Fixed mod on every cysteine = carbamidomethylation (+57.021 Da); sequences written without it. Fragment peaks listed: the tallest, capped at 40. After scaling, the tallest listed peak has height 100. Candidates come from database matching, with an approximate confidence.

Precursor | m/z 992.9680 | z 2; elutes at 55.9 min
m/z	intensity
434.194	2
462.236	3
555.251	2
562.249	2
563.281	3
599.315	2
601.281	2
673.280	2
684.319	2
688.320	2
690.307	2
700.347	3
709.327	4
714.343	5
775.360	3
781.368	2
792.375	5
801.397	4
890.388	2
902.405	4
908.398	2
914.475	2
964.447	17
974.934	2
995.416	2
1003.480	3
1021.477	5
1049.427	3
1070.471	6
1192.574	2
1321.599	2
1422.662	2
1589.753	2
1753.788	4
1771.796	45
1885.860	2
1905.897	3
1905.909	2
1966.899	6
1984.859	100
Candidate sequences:
* VYQATTEDLPSAFQDGSR, probability 99%
Calculated mass: 1983.9174 Da
Precursor mass error: +2.0 ppm
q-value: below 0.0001
Observed mass: 1983.921 Da
Annotated peaks: y4+ = 434.194, y5+ = 562.249, y6+ = 709.327, y9+ = 964.447, y11+ = 1192.574, y12+ = 1321.599, y13+ = 1422.662, y17+ = 1885.860, b4+ = 462.236, b5+ = 563.281, b8+ = 908.398, b9+ = 1021.477, b7-H2O+ = 775.360, b8-H2O+ = 890.388, b9-H2O+ = 1003.480

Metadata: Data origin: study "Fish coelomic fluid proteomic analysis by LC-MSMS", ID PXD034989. The protein sample was treated with trypsin for digestion. Acquisition was done on timsTOF Pro.